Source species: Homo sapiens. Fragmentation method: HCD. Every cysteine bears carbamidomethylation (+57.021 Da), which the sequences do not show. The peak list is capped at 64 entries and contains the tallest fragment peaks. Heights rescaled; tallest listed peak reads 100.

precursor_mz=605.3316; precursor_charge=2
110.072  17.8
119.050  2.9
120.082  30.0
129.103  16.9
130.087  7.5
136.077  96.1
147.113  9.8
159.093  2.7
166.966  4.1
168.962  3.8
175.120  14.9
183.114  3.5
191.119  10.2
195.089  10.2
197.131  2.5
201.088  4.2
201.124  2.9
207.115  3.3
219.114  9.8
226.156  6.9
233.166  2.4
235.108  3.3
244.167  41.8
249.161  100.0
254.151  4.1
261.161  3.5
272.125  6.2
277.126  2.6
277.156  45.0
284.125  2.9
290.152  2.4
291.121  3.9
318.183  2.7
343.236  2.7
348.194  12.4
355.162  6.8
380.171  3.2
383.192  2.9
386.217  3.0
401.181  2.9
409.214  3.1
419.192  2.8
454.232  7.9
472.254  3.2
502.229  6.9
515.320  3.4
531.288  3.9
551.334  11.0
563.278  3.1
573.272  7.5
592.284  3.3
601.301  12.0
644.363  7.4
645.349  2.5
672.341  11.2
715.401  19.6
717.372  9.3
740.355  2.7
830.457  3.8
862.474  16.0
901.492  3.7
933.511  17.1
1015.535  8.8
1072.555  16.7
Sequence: LYAFAEATVPK, confident, 99%
Mods: none; Formula: C58H88N12O16; Precursor error: +3.7 ppm; Share of listed intensity explained: 69%; Bond coverage: 8 of 10; Protein: Propionyl-CoA carboxylase beta chain, mitochondrial (PCCB, P05166); Taxon: Homo sapiens; Observed mass: 1208.649 Da; Order not shown by the fragments: L1-Y2, A7-T8
Marked peaks: 147.11 [y1], 244.17 [y2], 343.24 [y3], 515.32 [y5], 644.36 [y6], 715.40 [y7], 862.47 [y8], 933.51 [y9], 277.16 [b2], 348.19 [b3], 129.10 [y1-H2O], 130.09 [y1-NH3], 226.16 [y2-H2O], 249.16 [a2], 183.11 [int(TV-H2O)], 191.12 [int(AF-CO)], 197.13 [int(VP)], 201.09 [int(AE)], 201.12 [int(TV)], 207.12 [int(YA-CO)], 219.11 [int(AF)], 235.11 [int(YA)], 272.13 [int(AEA)], 290.15 [int(AFA)], 419.19 [int(AFAE)], 120.08 [immonium F], 136.08 [immonium Y]